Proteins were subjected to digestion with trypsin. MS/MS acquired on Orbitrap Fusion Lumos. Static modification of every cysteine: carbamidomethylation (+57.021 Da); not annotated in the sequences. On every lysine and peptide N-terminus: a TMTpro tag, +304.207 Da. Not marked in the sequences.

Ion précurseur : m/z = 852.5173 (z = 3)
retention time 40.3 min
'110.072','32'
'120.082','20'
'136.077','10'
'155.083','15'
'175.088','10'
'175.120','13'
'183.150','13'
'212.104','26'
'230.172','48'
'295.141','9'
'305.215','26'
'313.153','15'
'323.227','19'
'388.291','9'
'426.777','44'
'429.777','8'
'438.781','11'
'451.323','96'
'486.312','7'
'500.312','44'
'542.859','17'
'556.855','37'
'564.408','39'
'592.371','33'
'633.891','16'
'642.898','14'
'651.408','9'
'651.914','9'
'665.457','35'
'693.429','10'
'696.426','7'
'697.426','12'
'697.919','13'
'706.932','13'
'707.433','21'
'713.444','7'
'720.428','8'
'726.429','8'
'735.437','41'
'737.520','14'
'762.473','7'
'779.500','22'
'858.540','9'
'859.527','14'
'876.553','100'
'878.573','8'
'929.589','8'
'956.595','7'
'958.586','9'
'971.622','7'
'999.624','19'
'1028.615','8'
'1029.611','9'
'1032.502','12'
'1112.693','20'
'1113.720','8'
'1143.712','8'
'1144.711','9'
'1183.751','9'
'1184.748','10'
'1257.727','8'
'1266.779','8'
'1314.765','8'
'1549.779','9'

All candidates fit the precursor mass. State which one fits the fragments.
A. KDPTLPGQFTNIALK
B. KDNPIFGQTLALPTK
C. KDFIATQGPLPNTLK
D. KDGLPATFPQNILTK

C, that is, KDFIATQGPLPNTLK.

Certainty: 99%
Peak identities:
120.082	immonium F
155.083	internal GP
212.104	internal PN
295.141	internal PNT-H2O
305.215	whole tag
313.153	internal PNT
426.777	b(2) 2+
429.777	y(5)-H2O 2+
438.781	y(5) 2+
451.323	y(1)
486.312	y(6)-H2O 2+
500.312	b(3) 2+
556.855	b(4) 2+
564.408	y(2)
592.371	b(5) 2+
633.891	b(6)-H2O 2+
642.898	b(6) 2+
665.457	y(3)
697.919	b(7)-H2O 2+
706.932	b(7) 2+
707.433	b(7) 2+ iso1
726.429	b(8)-H2O 2+
735.437	b(8) 2+
737.520	b(1)
762.473	y(4)-NH3
779.500	y(4)
858.540	y(5)-H2O
859.527	y(5)-NH3
876.553	y(5)
971.622	a(3)
999.624	b(3)
1112.693	b(4)
1143.712	y(8)
1144.711	y(8) iso1
1183.751	b(5)
1184.748	b(5) iso1
1266.779	b(6)-H2O